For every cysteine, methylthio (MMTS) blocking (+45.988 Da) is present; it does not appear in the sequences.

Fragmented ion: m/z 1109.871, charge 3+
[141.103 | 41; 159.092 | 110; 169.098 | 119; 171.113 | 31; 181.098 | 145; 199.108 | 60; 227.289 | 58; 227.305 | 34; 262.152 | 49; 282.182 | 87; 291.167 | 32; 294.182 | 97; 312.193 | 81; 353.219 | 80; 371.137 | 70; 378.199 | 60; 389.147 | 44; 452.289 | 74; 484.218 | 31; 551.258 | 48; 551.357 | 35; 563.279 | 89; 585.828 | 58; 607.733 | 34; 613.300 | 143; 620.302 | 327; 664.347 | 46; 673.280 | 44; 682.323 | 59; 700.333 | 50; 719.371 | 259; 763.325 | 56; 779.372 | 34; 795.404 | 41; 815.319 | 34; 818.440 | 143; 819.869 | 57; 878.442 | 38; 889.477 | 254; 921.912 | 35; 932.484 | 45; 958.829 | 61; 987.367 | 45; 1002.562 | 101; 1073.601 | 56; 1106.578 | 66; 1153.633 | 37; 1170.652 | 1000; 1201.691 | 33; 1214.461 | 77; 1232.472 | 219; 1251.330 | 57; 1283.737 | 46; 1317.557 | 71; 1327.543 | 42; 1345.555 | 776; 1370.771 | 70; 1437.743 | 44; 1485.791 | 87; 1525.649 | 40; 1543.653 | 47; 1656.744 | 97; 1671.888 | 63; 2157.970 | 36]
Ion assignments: y3 +SGK 291.167, y4 +S 378.199, y6 +GQ 563.279, y7 +G 620.302, y8 +V 719.371, y9 +V 818.440, y10 +A 889.477, y11 +I 1002.562, y12 +A 1073.601, y13 +P 1170.652, y13^2 585.828, y14 +L 1283.737, y15 +S 1370.771, y16 +D 1485.791, y17 +W 1671.888, b8 815.319, b10 +GD 987.367, b13 +SSA 1232.472, b14 +L 1345.555, b14^2 673.280, b16 +PT 1543.653, b17 +L 1656.744, b18^2 +W 921.912, b21 +DSL 2157.970, y13-NH3 1153.633, b13-H2O 1214.461, b13-H2O^2 607.733, b14-H2O 1327.543, b16-H2O 1525.649, b16-H2O^2 763.325, b17-H2O^2 819.869, a14 1317.557, int. PA-CO 141.103, int. PA 169.098, int. LG 171.113, int. PT-H2O 181.098, int. PT 199.108, int. ALP 282.182, int. LPT-H2O 294.182, int. LPT 312.193, int. PAIA 353.219, int. WDS-H2O 371.137, int. WDS 389.147, int. PAIAV 452.289, int. PAIAVV 551.357, int. PTLWD 613.300, int. PTLWDS 700.333, Imm-W 159.092
Interpretation: ACTALGDHGDSSALPTLWDSLPAIAVVGGQSSGK, 95%
Elemental formula: C142H227N39O49S2
Calculated mass: 3326.5911 Da
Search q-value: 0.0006
Precursor neutral mass: 3326.591 Da
Order not fixed by the main ion series: A1-H8, G9-D10, S11-A13, P15-T16, G29-Q30, S32-K34

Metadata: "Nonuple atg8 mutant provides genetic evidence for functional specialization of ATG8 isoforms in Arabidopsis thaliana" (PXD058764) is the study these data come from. Derived from Arabidopsis thaliana. Conditions of this sample: strain: Col-0; material: seedlings, 7-day-old; extract: streptavidin pull-down of biotinylated proteins, on-bead trypsin digest. The digestion used trypsin. Run on Orbitrap Exploris 480, fragmented with HCD.